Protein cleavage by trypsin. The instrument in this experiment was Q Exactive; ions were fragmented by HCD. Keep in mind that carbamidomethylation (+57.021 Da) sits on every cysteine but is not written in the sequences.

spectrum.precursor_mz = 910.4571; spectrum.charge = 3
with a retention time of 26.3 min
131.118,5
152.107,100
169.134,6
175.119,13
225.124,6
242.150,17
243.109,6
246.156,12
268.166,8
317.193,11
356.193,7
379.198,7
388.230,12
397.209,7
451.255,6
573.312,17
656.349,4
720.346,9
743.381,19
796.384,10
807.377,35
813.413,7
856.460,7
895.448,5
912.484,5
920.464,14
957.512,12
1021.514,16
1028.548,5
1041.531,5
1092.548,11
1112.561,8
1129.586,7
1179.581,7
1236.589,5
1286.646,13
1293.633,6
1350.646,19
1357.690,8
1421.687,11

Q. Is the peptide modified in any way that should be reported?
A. Yes. Modification entry: crotonylation on K12 and oxidation on M22.

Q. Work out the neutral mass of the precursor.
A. A neutral mass of 2728.349 Da follows from (m/z − 1.00728) × 3.

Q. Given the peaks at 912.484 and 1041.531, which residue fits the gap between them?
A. Subtraction gives 129.047, which matches the residue mass of glutamate (E) (129.043).

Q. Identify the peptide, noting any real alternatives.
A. IQNAGTEVVEAK(cr)AGGGSATLSM(ox)GQAAAR (99%)

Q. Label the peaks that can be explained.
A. y1 (175.119), y2 (246.156), y3 (317.193), y4 (388.230), y6 (573.312), y7 (720.346), y8 (807.377), y9 (920.464), y10 (1021.514), y11 (1092.548), y12 (1179.581), y13 (1236.589), y14 (1293.633), y15 (1350.646), y16 (1421.687), b2 (242.150), b3 (356.193), b8 (813.413), b9 (912.484), b10 (1041.531), b11 (1112.561), y7-CH4SO (656.349), y8-CH4SO (743.381), y9-CH4SO (856.460), y10-CH4SO (957.512), y11-CH4SO (1028.548), y15-CH4SO (1286.646), y16-CH4SO (1357.690), b2-NH3 (225.124), b8-NH3 (796.384), b9-NH3 (895.448), QN internal (243.109), AK(cr) internal (268.166), EAK(cr)-H2O internal (379.198), EAK(cr) internal (397.209)